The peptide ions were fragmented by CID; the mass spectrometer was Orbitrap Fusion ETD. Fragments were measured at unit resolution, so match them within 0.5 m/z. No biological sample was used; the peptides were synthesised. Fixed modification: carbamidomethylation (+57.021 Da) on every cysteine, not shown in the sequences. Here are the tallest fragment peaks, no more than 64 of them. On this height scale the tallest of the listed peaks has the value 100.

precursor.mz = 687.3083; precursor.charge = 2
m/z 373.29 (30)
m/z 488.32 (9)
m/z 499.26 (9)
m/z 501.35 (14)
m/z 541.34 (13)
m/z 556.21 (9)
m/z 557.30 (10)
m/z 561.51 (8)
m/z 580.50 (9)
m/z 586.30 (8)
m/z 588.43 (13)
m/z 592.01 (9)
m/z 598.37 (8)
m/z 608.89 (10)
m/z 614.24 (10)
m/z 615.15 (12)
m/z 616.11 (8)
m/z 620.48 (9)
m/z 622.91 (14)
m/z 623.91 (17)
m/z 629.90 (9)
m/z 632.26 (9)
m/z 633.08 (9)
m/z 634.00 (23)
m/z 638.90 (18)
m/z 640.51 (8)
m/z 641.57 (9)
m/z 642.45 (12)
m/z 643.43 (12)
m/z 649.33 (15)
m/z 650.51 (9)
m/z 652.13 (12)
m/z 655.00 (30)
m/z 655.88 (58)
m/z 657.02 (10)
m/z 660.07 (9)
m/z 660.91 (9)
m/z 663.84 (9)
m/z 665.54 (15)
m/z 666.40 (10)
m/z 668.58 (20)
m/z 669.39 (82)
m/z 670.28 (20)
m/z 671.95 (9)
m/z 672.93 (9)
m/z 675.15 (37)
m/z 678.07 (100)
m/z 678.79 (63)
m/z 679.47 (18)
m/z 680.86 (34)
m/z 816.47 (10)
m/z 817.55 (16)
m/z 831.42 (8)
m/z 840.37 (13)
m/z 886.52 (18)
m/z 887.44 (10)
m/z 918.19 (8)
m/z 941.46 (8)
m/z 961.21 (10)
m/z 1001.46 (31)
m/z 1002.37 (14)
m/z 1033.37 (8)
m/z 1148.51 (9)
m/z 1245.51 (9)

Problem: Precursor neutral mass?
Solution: 1372.602 Da, from (m/z − 1.00728) × 2.

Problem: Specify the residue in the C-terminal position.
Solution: Lysine, written K.

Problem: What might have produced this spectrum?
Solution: KPDTDEAEDPEK
Probability: 0.99

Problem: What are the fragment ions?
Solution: 373.29 (y3 +PEK), 488.32 (y4 +D), 817.55 (y7 +EAE), 1033.37 (y9 +TD), 1148.51 (y10 +D), 1245.51 (y11 +P), 557.30 (b5), 886.52 (b8 +EAE), 1001.46 (b9 +D), 669.39 (b6-NH3), 678.07 (p-H2O^2), 670.28 (b6-NH3 iso1), 887.44 (b8 iso1), 1002.37 (b9 iso1)

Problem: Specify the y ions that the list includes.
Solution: y3, y4, y7, y9, y10 and y11.